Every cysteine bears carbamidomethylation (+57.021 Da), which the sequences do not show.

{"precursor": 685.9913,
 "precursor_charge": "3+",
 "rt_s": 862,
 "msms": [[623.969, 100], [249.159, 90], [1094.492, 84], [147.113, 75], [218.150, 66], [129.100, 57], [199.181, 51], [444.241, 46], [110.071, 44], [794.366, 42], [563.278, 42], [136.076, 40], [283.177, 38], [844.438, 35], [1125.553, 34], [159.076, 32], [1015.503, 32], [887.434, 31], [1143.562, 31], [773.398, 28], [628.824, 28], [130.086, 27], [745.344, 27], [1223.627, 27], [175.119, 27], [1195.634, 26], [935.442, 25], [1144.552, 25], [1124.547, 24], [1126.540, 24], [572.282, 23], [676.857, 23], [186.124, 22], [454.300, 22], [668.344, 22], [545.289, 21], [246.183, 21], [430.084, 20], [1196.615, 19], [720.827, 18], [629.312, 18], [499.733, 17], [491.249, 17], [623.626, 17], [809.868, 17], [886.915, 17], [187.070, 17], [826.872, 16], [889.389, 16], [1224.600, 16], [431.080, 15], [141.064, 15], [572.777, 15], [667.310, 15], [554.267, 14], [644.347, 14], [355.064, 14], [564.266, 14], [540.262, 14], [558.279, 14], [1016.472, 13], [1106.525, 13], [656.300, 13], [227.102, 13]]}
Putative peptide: GEPGKFEAN[Deamidated]GSHAEVTPEAK (very strong)
PTMs: deamidation on N9; Formula: C88H134N24O33; Backbone bonds with an ion: 14 of 19; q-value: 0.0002; Species: Bos taurus; Precursor neutral mass: 2054.952 Da; Stretches of unproven order: G1-E2, G4-K5, A8-N9, G10-S11, P17-E18
Peak labels:
  110.071 immonium H
  129.100 y1-H2O
  130.086 y1-NH3
  147.113 y1
  159.076 a2
  187.070 b2
  218.150 y2
  283.177 internal PGK
  444.241 y4
  491.249 y9^2
  545.289 y5
  554.267 y11-H2O^2
  563.278 y11^2
  623.969 y18^3
  644.347 y6
  656.300 y13^2
  720.827 y14^2
  745.344 b7
  773.398 y7
  794.366 y15^2
  844.438 y8
  886.915 y17^2
  935.442 y18^2
  1125.553 y11

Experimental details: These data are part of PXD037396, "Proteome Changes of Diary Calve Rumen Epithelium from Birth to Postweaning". Organism: Bos taurus. Rumen epithelium ground in liquid nitrogen, lysed in urea buffer, reduced, alkylated, acetone precipitated, trypsin digested and C18 desalted. Label-free nanoLC-MS/MS on a C18 column with a Q Exactive HF, data-dependent top-40 HCD. Sample details: strain: Holstein; material: rumen epithelium. Protease used: trypsin. The fragmentation method was HCD, and the measurements were made on Q Exactive HF.